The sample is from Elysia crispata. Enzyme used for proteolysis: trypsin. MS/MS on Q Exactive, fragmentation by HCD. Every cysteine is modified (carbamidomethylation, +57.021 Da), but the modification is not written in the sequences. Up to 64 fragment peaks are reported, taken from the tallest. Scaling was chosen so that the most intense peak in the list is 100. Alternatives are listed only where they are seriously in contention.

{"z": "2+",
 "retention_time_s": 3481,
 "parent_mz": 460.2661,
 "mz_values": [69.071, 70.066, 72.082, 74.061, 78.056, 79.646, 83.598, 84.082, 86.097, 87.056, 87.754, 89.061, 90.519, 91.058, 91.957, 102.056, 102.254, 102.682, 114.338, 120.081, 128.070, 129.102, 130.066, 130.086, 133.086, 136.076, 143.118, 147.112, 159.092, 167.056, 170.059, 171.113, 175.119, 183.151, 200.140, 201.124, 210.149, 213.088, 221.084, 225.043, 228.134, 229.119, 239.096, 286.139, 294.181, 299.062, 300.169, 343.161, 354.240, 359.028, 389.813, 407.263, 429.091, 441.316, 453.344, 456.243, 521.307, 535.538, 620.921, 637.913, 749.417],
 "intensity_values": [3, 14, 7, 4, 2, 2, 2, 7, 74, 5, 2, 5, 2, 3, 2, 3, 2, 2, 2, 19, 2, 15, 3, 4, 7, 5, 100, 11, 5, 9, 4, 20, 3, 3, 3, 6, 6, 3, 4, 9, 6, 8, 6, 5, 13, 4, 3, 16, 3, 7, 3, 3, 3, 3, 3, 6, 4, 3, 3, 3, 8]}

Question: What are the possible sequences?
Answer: GLDLNLFK
ID confidence: high, 99%

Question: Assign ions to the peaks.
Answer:
ion	m/z
a2	143.118
Imm-L/I	86.097
b2	171.113
Imm-F	120.081
DLN internal	343.161
y1-H2O	129.102
y2	294.181
y1	147.112
LD internal	229.119
y6	749.417
Imm-K-NH3	84.082
LN internal	228.134
LD-CO internal	201.124
LDLN internal	456.243
Imm-N	87.056
b3	286.139
y1-NH3	130.086
y4	521.307
LN-CO internal	200.140
y3	407.263

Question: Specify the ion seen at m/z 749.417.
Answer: Ion: y6. m/z: 749.417. Corresponds to the last 6 residues (DLNLFK), charge 1+.

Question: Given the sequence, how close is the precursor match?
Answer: The calculated value is m/z 460.2660, and the resulting error is +0.2 ppm.

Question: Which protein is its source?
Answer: Dystroglycan 1 (RRG08_044399, A0AAE0ZUY1), residues 604 to 611.

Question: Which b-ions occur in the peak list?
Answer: b2 and b3.